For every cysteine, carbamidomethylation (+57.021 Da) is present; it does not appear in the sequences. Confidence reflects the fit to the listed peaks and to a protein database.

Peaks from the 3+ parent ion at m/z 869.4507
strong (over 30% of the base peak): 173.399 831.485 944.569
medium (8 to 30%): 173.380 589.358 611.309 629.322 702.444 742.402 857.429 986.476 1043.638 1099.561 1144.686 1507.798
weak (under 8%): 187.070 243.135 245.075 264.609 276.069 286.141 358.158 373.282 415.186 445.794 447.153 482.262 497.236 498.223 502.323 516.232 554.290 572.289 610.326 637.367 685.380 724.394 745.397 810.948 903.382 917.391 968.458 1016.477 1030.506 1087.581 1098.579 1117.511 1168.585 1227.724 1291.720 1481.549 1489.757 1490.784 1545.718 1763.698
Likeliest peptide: ADVQ[Deamidated]TLLDQ[Deamidated]ISEM[Oxidation]TVIELSELLK (confidence 0.98)
Formula: C113H192N24O43S; Error: +0.3 ppm; Share of listed intensity explained: 70%; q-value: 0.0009; Source protein: Large ribosomal subunit protein bL12 (rplL, A0A0D8FXJ3); Protein positions: 2-24; Organism: Ferrimicrobium acidiphilum; Observed mass: 2605.330 Da
Peak assignments:
187.070 → b2
243.135 → int Q[Deamidated]I
286.141 → b3
373.282 → y3
415.186 → b4
498.223 → b5-H2O
502.323 → y4
516.232 → b5
589.358 → y5
611.309 → b6-H2O
629.322 → b6
637.367 → y11-H2O(2+)
702.444 → y6
724.394 → b7-H2O
742.402 → b7
745.397 → y13-H2O(2+)
810.948 → y14(2+)
831.485 → y7
857.429 → b8
944.569 → y8
968.458 → b9-H2O
986.476 → b9
1043.638 → y9
1087.581 → y19-H2O(2+)
1099.561 → b10
1144.686 → y10
1168.585 → b11-H2O
1227.724 → y11-CH4SO
1291.720 → y11
1490.784 → y13-NH3
1507.798 → y13
1545.718 → b14-H2O

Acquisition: The sample was prepared from Ferrimicrobium acidiphilum DSM 19497. Sample details: run type: fraction series; strain: DSM 19497; material: cells; fraction: basic reverse phase fraction 01. Proteins were digested with trypsin. The peptide ions were fragmented by HCD; the mass spectrometer was Orbitrap Fusion.